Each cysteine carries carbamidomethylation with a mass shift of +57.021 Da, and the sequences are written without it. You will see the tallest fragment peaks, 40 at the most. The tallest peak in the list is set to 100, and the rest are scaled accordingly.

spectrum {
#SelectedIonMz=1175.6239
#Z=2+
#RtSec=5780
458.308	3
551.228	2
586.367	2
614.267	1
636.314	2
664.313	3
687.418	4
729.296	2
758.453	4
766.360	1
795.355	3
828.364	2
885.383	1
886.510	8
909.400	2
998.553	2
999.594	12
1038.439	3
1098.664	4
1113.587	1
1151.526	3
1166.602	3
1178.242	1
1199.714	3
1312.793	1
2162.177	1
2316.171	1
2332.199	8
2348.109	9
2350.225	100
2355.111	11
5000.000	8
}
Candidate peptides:
* MGSGFALMNELTVIQATQGLLR, 65%
* MGSGFALMNELTVIQATQGLIR, 30%
Mass alone cannot separate the I and L versions.
Peak assignments under the best match: {"458.308": "y4", "551.228": "b6", "586.367": "y5", "636.314": "a7", "664.313": "b7", "687.418": "y6", "758.453": "y7", "795.355": "b8", "886.510": "y8", "909.400": "b9", "999.594": "y9", "1038.439": "b10", "1098.664": "y10", "1151.526": "b11", "1166.602": "precursor-18^2+", "1199.714": "y11", "1312.793": "y12", "2162.177": "y20", "2350.225": "precursor"}

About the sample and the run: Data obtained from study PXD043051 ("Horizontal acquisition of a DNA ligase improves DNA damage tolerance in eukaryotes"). This sample is of Adineta vaga origin. Sample conditions: material: whole animal soluble protein extract. Digest: trypsin. The instrument used was timsTOF Pro.